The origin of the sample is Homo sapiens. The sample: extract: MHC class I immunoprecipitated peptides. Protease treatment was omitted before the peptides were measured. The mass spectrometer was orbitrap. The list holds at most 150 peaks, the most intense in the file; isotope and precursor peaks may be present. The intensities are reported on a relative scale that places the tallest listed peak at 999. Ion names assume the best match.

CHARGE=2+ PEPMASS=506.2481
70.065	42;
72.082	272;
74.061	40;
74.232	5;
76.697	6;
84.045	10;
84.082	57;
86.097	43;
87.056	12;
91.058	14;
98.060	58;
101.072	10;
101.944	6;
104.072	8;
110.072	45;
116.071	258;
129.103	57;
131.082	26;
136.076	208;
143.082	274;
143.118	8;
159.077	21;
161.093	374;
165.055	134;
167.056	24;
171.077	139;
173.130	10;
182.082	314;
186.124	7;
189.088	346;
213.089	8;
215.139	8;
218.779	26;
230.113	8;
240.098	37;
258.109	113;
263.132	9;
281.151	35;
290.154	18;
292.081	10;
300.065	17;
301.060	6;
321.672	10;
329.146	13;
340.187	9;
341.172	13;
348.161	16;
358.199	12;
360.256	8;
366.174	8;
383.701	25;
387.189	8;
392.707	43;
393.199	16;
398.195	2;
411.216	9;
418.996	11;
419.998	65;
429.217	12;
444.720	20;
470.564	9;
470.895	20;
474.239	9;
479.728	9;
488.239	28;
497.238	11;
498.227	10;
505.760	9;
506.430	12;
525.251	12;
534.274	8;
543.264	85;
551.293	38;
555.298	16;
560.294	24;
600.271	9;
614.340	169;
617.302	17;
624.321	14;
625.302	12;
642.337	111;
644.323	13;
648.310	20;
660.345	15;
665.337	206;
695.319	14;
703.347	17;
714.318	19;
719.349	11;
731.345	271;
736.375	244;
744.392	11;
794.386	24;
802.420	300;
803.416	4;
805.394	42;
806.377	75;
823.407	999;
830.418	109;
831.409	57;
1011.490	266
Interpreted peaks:
y1: 182.08
y2: 281.15
y4: 551.29
y5: 665.34
y6: 736.38
y7: 823.41
b2: 189.09
b6: 617.30
b7: 731.35
b7^2+: 366.17
b8: 830.42
y4-NH3: 534.27
y5-NH3: 648.31
y6-NH3: 719.35
y7-H2O: 805.39
y7-NH3: 806.38
b2-H2O: 171.08
b3-H2O: 258.11
b4-H2O: 329.15
b6-NH3: 600.27
b7-NH3: 714.32
a2: 161.09
a7: 703.35
a8: 802.42
p-H2O^2+: 497.24
p: 1011.49
internal SA-CO: 131.08
internal SA: 159.08
immonium V: 72.08
immonium T: 74.06
immonium N: 87.06
immonium Y: 136.08
Top candidate: STSANRNVY (confidence 99%)
Modifications: none; Elemental formula: C41H66N14O16; Explained intensity: 68%; Protein: Multiple epidermal growth factor-like domains protein 10 (MEGF10, Q96KG7); Measured neutral mass: 1010.482 Da; Stretches of unproven order: S1-T2